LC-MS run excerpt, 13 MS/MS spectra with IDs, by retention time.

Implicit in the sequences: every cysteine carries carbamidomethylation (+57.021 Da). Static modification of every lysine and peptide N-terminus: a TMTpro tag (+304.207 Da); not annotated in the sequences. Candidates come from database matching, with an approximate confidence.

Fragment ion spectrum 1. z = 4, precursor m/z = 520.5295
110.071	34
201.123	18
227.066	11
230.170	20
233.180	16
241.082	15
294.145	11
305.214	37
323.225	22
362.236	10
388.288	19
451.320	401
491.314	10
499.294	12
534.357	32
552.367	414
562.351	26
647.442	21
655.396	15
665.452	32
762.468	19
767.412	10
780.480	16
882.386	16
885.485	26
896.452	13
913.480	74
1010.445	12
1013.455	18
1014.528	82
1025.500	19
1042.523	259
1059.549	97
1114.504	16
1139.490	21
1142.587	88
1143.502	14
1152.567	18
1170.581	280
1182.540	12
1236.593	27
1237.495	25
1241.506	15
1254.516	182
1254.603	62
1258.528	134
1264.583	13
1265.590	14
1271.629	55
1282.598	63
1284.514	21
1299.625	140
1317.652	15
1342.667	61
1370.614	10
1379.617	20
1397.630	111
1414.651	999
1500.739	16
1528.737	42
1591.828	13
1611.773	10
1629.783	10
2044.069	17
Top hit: GHREEEQEDLTK (prob. 99%)
Elemental formula: C75[13C]14H145N21[15N]4O31
Interpreted peaks:
* 110.071 = imm(H)
* 305.214 = cleaved tag
* 362.236 = b1
* 451.320 = y1
* 499.294 = b2
* 534.357 = y2-H2O
* 552.367 = y2
* 647.442 = y3-H2O
* 655.396 = b3
* 665.452 = y3
* 762.468 = y4-H2O
* 767.412 = b4-NH3
* 780.480 = y4
* 885.485 = a5
* 896.452 = b5-NH3
* 913.480 = b5
* 1014.528 = a6
* 1025.500 = b6-NH3
* 1042.523 = b6
* 1142.587 = a7
* 1152.567 = b7-H2O
* 1170.581 = b7
* 1271.629 = a8
* 1282.598 = b8-NH3
* 1299.625 = b8
* 1397.630 = b9-NH3
* 1414.651 = b9

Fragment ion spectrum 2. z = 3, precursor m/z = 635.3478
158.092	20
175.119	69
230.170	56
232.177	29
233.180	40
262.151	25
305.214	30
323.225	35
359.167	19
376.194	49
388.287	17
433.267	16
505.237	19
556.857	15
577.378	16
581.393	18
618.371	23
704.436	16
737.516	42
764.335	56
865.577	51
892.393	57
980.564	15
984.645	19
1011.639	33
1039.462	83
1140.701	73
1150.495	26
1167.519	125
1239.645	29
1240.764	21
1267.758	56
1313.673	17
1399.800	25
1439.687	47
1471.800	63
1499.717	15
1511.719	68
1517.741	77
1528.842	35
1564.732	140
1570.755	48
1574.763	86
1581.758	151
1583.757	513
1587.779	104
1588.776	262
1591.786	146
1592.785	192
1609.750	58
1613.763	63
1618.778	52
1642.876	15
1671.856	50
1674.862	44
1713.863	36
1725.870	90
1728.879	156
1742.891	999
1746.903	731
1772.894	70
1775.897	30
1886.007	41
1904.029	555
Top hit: KQFQQMENSR (prob. 90%)
Elemental formula: C69[13C]14H136N20[15N]4O24S
Interpreted peaks:
* 158.092 = y1-NH3
* 175.119 = y1
* 262.151 = y2
* 305.214 = cleaved tag
* 359.167 = y3-NH3
* 376.194 = y3
* 505.237 = y4
* 737.516 = b1
* 764.335 = y6
* 865.577 = b2
* 892.393 = y7
* 984.645 = a3
* 1039.462 = y8
* 1140.701 = b4
* 1150.495 = y9-NH3
* 1167.519 = y9
* 1399.800 = b6
* 1528.842 = b7
* 1642.876 = b8
* 1904.029 = precursor

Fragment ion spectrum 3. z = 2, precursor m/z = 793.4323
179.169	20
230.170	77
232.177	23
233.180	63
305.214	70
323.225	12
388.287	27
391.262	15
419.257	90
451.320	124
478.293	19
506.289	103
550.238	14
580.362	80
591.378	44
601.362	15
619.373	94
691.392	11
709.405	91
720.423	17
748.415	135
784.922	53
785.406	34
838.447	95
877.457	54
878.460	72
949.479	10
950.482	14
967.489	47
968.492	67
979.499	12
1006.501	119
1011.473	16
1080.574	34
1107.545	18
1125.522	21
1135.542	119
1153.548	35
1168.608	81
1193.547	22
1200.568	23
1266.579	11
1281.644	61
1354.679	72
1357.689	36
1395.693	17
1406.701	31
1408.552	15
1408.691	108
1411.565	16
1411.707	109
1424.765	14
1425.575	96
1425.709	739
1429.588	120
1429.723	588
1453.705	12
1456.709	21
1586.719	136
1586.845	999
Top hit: NSIEEEEK (prob. 99%)
Elemental formula: C55[13C]14H114N12[15N]4O25 | Source protein: Proton myo-inositol cotransporter (Slc2a13, Q921A2) | Taxon: Rattus norvegicus
Interpreted peaks:
* 305.214 = cleaved tag
* 391.262 = a1
* 419.257 = b1
* 451.320 = y1
* 478.293 = a2
* 506.289 = b2
* 580.362 = y2
* 591.378 = a3
* 601.362 = b3-H2O
* 619.373 = b3
* 691.392 = y3-H2O
* 709.405 = y3
* 720.423 = a4
* 748.415 = b4
* 784.922 = precursor-NH3^2+
* 838.447 = y4
* 877.457 = b5
* 949.479 = y5-H2O
* 967.489 = y5
* 1006.501 = b6
* 1080.574 = y6
* 1107.545 = a7
* 1135.542 = b7

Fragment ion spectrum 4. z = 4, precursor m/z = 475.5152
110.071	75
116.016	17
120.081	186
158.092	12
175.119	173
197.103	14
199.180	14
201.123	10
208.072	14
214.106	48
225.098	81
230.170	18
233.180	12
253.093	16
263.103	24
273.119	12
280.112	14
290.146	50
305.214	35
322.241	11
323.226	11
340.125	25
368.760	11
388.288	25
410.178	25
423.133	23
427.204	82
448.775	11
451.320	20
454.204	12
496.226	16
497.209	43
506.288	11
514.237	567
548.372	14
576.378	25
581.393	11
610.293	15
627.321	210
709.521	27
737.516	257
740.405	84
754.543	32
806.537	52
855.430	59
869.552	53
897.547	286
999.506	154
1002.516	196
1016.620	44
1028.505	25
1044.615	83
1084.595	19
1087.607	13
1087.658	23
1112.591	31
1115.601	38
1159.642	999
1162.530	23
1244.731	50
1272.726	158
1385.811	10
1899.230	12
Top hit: KCFDLISHDR (prob. 99%)
Elemental formula: C71[13C]14H137N19[15N]4O23S | Source protein: ArfGAP with SH3 domain, ankyrin repeat and PH domain 2 (Asap2, A0A8I6GLF1) | Taxon: Rattus norvegicus
Interpreted peaks:
* 110.071 = imm(H)
* 120.081 = imm(F)
* 158.092 = y1-NH3
* 175.119 = y1
* 197.103 = SH-CO internal
* 201.123 = IS internal
* 214.106 = y3^2+
* 225.098 = SH internal
* 253.093 = HD internal
* 263.103 = FD internal
* 273.119 = y2-NH3
* 290.146 = y2
* 305.214 = cleaved tag
* 340.125 = SHD internal
* 410.178 = y3-NH3
* 423.133 = CFD internal
* 427.204 = y3
* 496.226 = y4-H2O
* 497.209 = y4-NH3
* 514.237 = y4
* 610.293 = y5-NH3
* 627.321 = y5
* 709.521 = a1
* 737.516 = b1
* 740.405 = y6
* 855.430 = y7
* 869.552 = a2
* 897.547 = b2
* 1016.620 = a3
* 1044.615 = b3
* 1159.642 = b4
* 1162.530 = y9
* 1244.731 = a5
* 1272.726 = b5
* 1385.811 = b6

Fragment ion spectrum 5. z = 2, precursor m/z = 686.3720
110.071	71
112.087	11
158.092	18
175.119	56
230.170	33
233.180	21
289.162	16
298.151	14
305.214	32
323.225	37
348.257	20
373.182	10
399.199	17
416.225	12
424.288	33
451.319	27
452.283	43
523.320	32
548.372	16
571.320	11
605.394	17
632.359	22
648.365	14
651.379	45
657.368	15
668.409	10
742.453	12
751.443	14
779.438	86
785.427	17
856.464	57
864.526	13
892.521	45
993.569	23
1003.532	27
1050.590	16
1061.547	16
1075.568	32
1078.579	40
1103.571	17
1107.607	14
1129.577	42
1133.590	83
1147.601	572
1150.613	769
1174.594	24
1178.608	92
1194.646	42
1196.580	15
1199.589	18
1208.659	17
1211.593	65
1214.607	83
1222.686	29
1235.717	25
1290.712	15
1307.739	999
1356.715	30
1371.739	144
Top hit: FAQQITGM(+15.99)R (prob. 90%)
Elemental formula: C53[13C]7H99N15[15N]2O17S
Interpreted peaks:
* 112.087 = imm(R-NH3)
* 158.092 = y1-NH3
* 175.119 = y1
* 305.214 = cleaved tag
* 416.225 = y4-CH4SO
* 424.288 = a1
* 452.283 = b1
* 523.320 = b2
* 651.379 = b3
* 657.368 = y6-CH4SO
* 751.443 = a4
* 779.438 = b4
* 785.427 = y7-CH4SO
* 856.464 = y8-CH4SO
* 864.526 = a5
* 892.521 = b5
* 993.569 = b6
* 1050.590 = b7
* 1371.739 = precursor

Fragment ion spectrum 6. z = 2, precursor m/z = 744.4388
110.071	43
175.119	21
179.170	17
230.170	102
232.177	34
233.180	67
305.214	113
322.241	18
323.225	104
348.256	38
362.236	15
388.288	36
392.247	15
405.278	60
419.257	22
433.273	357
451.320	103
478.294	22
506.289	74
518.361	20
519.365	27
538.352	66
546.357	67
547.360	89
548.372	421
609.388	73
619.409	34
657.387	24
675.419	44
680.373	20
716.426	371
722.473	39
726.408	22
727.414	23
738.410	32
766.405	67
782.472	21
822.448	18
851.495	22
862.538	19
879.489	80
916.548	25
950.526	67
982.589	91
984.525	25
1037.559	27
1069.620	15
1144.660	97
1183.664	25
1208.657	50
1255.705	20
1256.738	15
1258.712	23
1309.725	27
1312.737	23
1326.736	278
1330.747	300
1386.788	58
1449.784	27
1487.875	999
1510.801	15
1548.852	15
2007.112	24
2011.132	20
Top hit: GGSPYLASK (prob. 90%)
Elemental formula: C55[13C]14H112N12[15N]4O19 | Source protein: DnaJ heat shock protein family (Hsp40) member C15 (Dnajc15, A0A8I6ASF9) | Taxon: Rattus norvegicus
Interpreted peaks:
* 305.214 = cleaved tag
* 362.236 = b1
* 419.257 = b2
* 451.320 = y1
* 478.294 = a3
* 506.289 = b3
* 538.352 = y2
* 609.388 = y3
* 722.473 = y4
* 738.410 = a5
* 766.405 = b5
* 851.495 = a6
* 879.489 = b6
* 950.526 = b7
* 982.589 = y6
* 1037.559 = b8
* 1069.620 = y7
* 1487.875 = precursor

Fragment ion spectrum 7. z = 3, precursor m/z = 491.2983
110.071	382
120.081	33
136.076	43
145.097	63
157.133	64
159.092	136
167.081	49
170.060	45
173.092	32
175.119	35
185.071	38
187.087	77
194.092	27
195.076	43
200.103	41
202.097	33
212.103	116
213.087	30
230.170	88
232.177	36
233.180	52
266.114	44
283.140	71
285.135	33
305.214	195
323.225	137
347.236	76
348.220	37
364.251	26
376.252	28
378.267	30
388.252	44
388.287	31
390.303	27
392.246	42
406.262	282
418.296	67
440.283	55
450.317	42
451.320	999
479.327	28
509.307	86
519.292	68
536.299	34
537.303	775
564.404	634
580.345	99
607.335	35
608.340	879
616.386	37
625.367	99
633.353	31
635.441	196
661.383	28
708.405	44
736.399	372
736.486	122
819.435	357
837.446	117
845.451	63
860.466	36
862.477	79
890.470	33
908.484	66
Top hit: TMAQTAIK (prob. 99%)
Elemental formula: C52[13C]14H116N12[15N]4O18S
Interpreted peaks:
* 145.097 = TA-CO internal
* 173.092 = TA internal
* 200.103 = AQ internal
* 305.214 = cleaved tag
* 378.267 = a1
* 406.262 = b1
* 451.320 = y1
* 509.307 = a2
* 519.292 = b2-H2O
* 537.303 = b2
* 564.404 = y2
* 580.345 = a3
* 608.340 = b3
* 635.441 = y3
* 708.405 = a4
* 736.399 = b4
* 736.486 = y4
* 819.435 = b5-H2O
* 837.446 = b5
* 890.470 = b6-H2O
* 908.484 = b6

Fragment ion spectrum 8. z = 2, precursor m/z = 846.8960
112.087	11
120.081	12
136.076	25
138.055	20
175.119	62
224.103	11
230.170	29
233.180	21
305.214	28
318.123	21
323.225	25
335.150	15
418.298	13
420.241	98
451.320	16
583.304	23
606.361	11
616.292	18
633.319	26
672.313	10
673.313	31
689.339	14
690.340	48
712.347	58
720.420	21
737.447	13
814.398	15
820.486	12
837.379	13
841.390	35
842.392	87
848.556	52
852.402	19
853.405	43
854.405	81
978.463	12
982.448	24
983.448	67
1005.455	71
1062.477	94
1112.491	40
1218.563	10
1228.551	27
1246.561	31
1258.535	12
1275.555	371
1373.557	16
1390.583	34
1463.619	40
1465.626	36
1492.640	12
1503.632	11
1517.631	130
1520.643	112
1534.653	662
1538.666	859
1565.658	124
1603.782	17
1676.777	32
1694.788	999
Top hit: DYEEYGPSICR (prob. 90%)
Elemental formula: C67[13C]7H110N16[15N]2O25S | Source protein: Actin related protein 3B (Actr3b, A0ABK0LJX9) | Taxon: Rattus norvegicus
Interpreted peaks:
* 112.087 = imm(R-NH3)
* 136.076 = imm(Y)
* 175.119 = y1
* 305.214 = cleaved tag
* 318.123 = y2-NH3
* 335.150 = y2
* 420.241 = b1
* 583.304 = b2
* 672.313 = y6-NH3
* 689.339 = y6
* 712.347 = b3
* 841.390 = b4
* 852.402 = y7

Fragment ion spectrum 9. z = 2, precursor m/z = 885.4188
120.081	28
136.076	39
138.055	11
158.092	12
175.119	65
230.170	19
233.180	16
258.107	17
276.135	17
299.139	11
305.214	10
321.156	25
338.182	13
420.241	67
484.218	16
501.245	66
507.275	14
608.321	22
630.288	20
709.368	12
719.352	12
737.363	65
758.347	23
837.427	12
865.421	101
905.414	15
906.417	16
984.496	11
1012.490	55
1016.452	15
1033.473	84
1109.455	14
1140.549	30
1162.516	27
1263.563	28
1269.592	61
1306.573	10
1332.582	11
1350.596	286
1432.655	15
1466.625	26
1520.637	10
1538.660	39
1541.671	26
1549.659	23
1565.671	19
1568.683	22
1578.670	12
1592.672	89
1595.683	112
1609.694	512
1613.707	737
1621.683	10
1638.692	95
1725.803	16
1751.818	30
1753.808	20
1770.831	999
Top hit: DSTEQFQEYYR (prob. 99%)
Elemental formula: C72[13C]7H113N17[15N]2O27 | Source protein: WD repeat domain 47 (Wdr47, G3V9M3) | Taxon: Rattus norvegicus
Interpreted peaks:
* 120.081 = imm(F)
* 136.076 = imm(Y)
* 158.092 = y1-NH3
* 175.119 = y1
* 305.214 = cleaved tag
* 321.156 = y2-NH3
* 338.182 = y2
* 420.241 = b1
* 484.218 = y3-NH3
* 501.245 = y3
* 507.275 = b2
* 608.321 = b3
* 630.288 = y4
* 709.368 = a4
* 719.352 = b4-H2O
* 737.363 = b4
* 758.347 = y5
* 837.427 = a5
* 865.421 = b5
* 905.414 = y6
* 906.417 = y6 isotope
* 984.496 = a6
* 1012.490 = b6
* 1016.452 = y7-NH3
* 1033.473 = y7
* 1140.549 = b7
* 1162.516 = y8
* 1263.563 = y9
* 1269.592 = b8
* 1332.582 = y10-H2O
* 1350.596 = y10
* 1432.655 = b9

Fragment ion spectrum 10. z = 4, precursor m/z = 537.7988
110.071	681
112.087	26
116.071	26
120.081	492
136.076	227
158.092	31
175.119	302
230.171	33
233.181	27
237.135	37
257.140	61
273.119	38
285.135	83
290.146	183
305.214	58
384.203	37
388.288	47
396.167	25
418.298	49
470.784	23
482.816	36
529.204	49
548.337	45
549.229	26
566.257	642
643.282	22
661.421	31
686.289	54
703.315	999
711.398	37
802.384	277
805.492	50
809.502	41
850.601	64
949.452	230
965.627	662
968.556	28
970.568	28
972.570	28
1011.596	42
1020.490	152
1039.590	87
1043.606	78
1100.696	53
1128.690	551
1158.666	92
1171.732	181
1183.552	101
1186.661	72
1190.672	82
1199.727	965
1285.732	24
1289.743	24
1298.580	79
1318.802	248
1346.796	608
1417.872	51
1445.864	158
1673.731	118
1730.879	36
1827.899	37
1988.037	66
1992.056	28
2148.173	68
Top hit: LKDYAFVHFEDR (prob. 99%)
Elemental formula: C88[13C]14H152N20[15N]4O26
Interpreted peaks:
* 110.071 = imm(H)
* 112.087 = imm(R-NH3)
* 120.081 = imm(F)
* 136.076 = imm(Y)
* 158.092 = y1-NH3
* 175.119 = y1
* 237.135 = VH internal
* 257.140 = HF-CO internal
* 273.119 = y2-NH3
* 285.135 = HF internal
* 290.146 = y2
* 305.214 = cleaved tag
* 384.203 = FVH internal
* 418.298 = b1
* 529.204 = HFED internal
* 548.337 = KD internal
* 549.229 = y4-NH3
* 566.257 = y4
* 686.289 = y5-NH3
* 703.315 = y5
* 711.398 = KDY internal
* 802.384 = y6
* 850.601 = b2
* 949.452 = y7
* 965.627 = b3
* 1020.490 = y8
* 1100.696 = a4
* 1128.690 = b4
* 1171.732 = a5
* 1183.552 = y9
* 1199.727 = b5
* 1298.580 = y10
* 1318.802 = a6
* 1346.796 = b6
* 1417.872 = a7
* 1445.864 = b7
* 1730.879 = y11
* 2148.173 = precursor

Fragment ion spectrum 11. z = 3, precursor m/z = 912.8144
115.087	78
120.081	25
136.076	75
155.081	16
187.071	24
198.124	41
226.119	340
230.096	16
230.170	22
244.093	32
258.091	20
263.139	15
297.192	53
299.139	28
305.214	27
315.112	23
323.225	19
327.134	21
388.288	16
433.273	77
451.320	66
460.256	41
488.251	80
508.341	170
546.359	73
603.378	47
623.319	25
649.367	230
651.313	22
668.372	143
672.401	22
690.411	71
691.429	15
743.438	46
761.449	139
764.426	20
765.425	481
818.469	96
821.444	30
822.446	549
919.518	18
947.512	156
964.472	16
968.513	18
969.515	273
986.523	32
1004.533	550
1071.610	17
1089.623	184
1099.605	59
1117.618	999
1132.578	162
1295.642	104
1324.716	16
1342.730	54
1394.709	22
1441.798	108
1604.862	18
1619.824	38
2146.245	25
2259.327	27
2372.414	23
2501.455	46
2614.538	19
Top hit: QLGSAGEGLPQVYYFGPCGK (prob. 99%)
Elemental formula: C112[13C]14H192N26[15N]4O35S | Source protein: Casein kinase I isoform gamma-1 (Csnk1g1, Q62761) | Taxon: Rattus norvegicus
Interpreted peaks:
* 120.081 = imm(F)
* 136.076 = imm(Y)
* 155.081 = GP internal
* 187.071 = GE internal
* 198.124 = PQ-CO internal
* 226.119 = PQ internal
* 230.096 = PC-CO internal
* 244.093 = GEG internal
* 258.091 = PC internal
* 263.139 = VY internal
* 299.139 = YY-CO internal
* 305.214 = cleaved tag
* 315.112 = GPC internal
* 327.134 = YY internal
* 433.273 = b1
* 451.320 = y1
* 488.251 = PQVY internal
* 508.341 = y2
* 546.359 = b2
* 603.378 = b3
* 651.313 = PQVYY internal
* 668.372 = y3
* 672.401 = b4-H2O
* 690.411 = b4
* 743.438 = b5-H2O
* 761.449 = b5
* 765.425 = y4
* 818.469 = b6
* 822.446 = y5
* 919.518 = a7
* 947.512 = b7
* 969.515 = y6
* 986.523 = b8-H2O
* 1004.533 = b8
* 1089.623 = a9
* 1099.605 = b9-H2O
* 1117.618 = b9
* 1132.578 = y7
* 1295.642 = y8
* 1324.716 = b11-H2O
* 1342.730 = b11
* 1394.709 = y9
* 1441.798 = b12
* 1604.862 = b13
* 1619.824 = y11

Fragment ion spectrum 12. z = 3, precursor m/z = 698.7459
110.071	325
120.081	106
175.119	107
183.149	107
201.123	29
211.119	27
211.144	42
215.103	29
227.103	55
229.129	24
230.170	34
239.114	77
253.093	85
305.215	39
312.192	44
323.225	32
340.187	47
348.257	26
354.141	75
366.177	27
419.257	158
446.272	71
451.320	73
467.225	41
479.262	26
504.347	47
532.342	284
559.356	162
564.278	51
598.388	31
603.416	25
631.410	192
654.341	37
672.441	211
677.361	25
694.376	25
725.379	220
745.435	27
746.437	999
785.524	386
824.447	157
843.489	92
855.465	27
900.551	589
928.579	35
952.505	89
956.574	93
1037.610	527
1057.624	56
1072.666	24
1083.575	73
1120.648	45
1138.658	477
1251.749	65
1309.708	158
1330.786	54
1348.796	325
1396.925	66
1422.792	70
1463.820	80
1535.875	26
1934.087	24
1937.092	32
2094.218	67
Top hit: NLVDPITHDLIISLAR (prob. 99%)
Elemental formula: C88[13C]7H161N23[15N]2O27 | Source protein: Leucine rich repeat containing 75A (Lrrc75a, A0ABK0MAP6) | Taxon: Rattus norvegicus
Interpreted peaks:
* 110.071 = imm(H)
* 175.119 = y1
* 183.149 = PI-CO internal
* 201.123 = IS internal
* 211.119 = TH-CO internal
* 211.144 = PI internal
* 215.103 = VD internal
* 229.129 = y2-NH3
* 239.114 = TH internal
* 253.093 = HD internal
* 305.215 = cleaved tag
* 312.192 = PIT internal
* 354.141 = THD internal
* 366.177 = HDL internal
* 419.257 = b1
* 446.272 = y4
* 467.225 = ITHD internal
* 479.262 = HDLI internal
* 504.347 = a2
* 532.342 = b2
* 559.356 = y5
* 564.278 = PITHD internal
* 603.416 = a3
* 631.410 = b3
* 672.441 = y6
* 677.361 = PITHDL internal
* 746.437 = b4
* 785.524 = y7
* 843.489 = b5
* 900.551 = y8
* 928.579 = a6
* 956.574 = b6
* 1037.610 = y9
* 1057.624 = b7
* 1120.648 = y10-H2O
* 1138.658 = y10
* 1251.749 = y11
* 1309.708 = b9
* 1330.786 = y12-H2O
* 1348.796 = y12
* 1422.792 = b10
* 1463.820 = y13
* 1535.875 = b11
* 2094.218 = precursor

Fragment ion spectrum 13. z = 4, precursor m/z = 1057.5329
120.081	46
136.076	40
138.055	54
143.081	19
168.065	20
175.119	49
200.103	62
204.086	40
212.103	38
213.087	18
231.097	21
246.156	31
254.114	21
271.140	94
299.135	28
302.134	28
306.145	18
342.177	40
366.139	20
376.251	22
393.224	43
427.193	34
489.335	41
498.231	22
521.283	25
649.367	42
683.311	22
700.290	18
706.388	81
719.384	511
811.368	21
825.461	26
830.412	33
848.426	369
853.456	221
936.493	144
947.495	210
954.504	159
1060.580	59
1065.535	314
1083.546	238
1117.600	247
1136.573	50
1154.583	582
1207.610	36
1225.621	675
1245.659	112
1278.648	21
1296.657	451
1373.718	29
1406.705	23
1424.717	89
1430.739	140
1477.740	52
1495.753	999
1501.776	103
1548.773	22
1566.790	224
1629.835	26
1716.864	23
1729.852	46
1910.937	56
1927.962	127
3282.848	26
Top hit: ALCGFTEAAAQAAYLVGVSDPNSQAGQQGLVEPTQFAR (prob. 99%)
Elemental formula: C178[13C]7H289N49[15N]2O60S
Interpreted peaks:
* 120.081 = imm(F)
* 136.076 = imm(Y)
* 143.081 = AA internal
* 175.119 = y1
* 200.103 = AQ internal
* 212.103 = PN internal
* 213.087 = DP internal
* 231.097 = TE internal
* 246.156 = y2
* 271.140 = AAQ internal
* 299.135 = PNS internal
* 302.134 = TEA internal
* 306.145 = GFT internal
* 342.177 = AAAQ internal
* 376.251 = b1
* 393.224 = y3
* 427.193 = PNSQ internal
* 489.335 = b2
* 498.231 = PNSQA internal
* 521.283 = y4
* 649.367 = b3
* 706.388 = b4
* 719.384 = y6
* 825.461 = a5
* 830.412 = y7-H2O
* 848.426 = y7
* 853.456 = b5
* 936.493 = b6-H2O
* 947.495 = y8
* 954.504 = b6
* 1060.580 = y9
* 1083.546 = b7
* 1117.600 = y10
* 1136.573 = b8-H2O
* 1154.583 = b8
* 1207.610 = b9-H2O
* 1225.621 = b9
* 1245.659 = y11
* 1278.648 = b10-H2O
* 1296.657 = b10
* 1373.718 = y12
* 1406.705 = b11-H2O
* 1424.717 = b11
* 1430.739 = y13
* 1477.740 = b12-H2O
* 1495.753 = b12
* 1501.776 = y14
* 1548.773 = b13-H2O
* 1566.790 = b13
* 1629.835 = y15
* 1716.864 = y16
* 1729.852 = b14
* 1910.937 = y18-NH3
* 1927.962 = y18

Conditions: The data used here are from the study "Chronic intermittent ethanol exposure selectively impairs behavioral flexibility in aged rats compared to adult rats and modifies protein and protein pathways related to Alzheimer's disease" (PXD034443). Species of origin: Rattus norvegicus. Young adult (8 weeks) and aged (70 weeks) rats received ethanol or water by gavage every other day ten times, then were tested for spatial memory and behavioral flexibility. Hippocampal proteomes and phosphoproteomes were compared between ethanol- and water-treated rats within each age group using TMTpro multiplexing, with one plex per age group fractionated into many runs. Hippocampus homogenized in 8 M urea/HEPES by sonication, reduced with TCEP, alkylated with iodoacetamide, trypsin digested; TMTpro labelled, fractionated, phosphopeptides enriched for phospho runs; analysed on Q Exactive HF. The proteins had been digested by trypsin. Note that the instrument was Q Exactive HF.